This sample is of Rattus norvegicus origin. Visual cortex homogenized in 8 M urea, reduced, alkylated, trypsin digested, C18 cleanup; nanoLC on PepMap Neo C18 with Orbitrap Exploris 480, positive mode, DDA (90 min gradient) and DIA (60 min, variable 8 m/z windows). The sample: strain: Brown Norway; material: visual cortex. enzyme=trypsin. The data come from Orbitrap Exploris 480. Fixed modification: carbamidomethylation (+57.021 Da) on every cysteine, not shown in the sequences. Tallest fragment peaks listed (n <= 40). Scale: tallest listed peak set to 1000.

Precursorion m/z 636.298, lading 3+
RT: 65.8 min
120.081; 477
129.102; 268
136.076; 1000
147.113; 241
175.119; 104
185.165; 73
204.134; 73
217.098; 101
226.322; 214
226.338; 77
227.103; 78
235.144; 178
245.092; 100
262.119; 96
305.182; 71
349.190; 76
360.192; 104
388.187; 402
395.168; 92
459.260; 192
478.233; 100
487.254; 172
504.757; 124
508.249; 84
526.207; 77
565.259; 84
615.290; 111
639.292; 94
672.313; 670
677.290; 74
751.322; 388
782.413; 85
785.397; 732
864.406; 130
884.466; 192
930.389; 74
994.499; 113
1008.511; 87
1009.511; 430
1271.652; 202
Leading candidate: NPGYPQSEGLLGECMVR (probable, 90%)
Modifications: only the fixed ones | Explained intensity: 23% | Cleavages seen: 5 of 16 | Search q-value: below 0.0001 | Protein's organism: Rattus norvegicus | Precursor neutral mass: 1905.872 Da | Order taken from the database: N1-G9, G12-E13, C14-V16
Fragment ions:
136.076  immonium Y
751.322  y6
864.406  y7
175.119  y1
639.292  b6-H2O
565.259  y4
930.389  b9